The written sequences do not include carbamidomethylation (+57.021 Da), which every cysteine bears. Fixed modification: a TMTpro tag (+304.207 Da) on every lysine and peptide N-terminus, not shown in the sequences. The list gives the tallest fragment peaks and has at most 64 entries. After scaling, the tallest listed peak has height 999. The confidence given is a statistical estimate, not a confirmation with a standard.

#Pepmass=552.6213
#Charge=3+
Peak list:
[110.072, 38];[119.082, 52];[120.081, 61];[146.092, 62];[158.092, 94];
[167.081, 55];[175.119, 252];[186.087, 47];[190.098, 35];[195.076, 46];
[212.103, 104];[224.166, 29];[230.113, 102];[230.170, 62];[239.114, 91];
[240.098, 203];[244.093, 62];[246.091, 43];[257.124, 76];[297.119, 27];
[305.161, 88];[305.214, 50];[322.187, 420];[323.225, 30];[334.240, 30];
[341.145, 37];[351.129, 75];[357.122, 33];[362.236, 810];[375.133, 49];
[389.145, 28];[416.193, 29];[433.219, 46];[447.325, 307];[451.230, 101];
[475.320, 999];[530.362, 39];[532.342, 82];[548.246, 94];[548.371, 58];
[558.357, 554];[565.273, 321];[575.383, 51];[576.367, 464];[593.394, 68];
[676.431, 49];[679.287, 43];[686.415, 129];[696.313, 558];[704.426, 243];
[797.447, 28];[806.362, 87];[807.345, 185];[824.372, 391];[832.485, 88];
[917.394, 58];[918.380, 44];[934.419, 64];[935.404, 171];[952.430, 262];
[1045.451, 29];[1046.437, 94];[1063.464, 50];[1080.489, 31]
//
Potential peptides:
1. GITQQQMNEFR: 99%
PTMs: only the fixed ones | Share of listed intensity explained: 84% | Source protein: Alpha-actinin-2 (LOC103049266, A0A9F2WJN7) | Residues: 677-687 | Species: Python bivittatus | Residues the ladder does not order: none
Assigned peaks: immonium F (120.081) | y1-NH3 (158.092) | y1 (175.119) | int TQ-H2O (212.103) | int TQ (230.113) | int NE (244.093) | int MN (246.091) | int QQ (257.124) | y2-NH3 (305.161) | tag ion (305.214) | y2 (322.187) | a1 (334.240) | int MNE-H2O (357.122) | b1 (362.236) | int MNE (375.133) | y3-H2O (433.219) | a2 (447.325) | y3 (451.230) | b2 (475.320) | y4-NH3 (548.246) | a3 (548.371) | b3-H2O (558.357) | y4 (565.273) | b3 (576.367) | a4 (676.431) | y5-NH3 (679.287) | b4-H2O (686.415) | y5 (696.313) | b4 (704.426) | y6-H2O (806.362) | y6-NH3 (807.345) | y6 (824.372) | b5 (832.485) | y7-H2O (934.419) | y7-NH3 (935.404) | y7 (952.430) | y8-NH3 (1063.464) | y8 (1080.489)

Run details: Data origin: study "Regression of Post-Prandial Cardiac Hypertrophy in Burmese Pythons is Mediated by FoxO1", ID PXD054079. Organism: Python bivittatus. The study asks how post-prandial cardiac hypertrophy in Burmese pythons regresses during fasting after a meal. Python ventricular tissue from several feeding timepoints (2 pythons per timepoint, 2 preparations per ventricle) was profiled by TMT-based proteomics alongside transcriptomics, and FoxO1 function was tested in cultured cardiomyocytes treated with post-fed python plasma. Sample details: material: heart ventricle tissue; mixed: pooled feeding timepoints (TMT multiplex). The sample was digested using trypsin. MS used: Q Exactive HF-X. Fragment m/z values are singly charged equivalents where a charge could be assigned, and as recorded otherwise.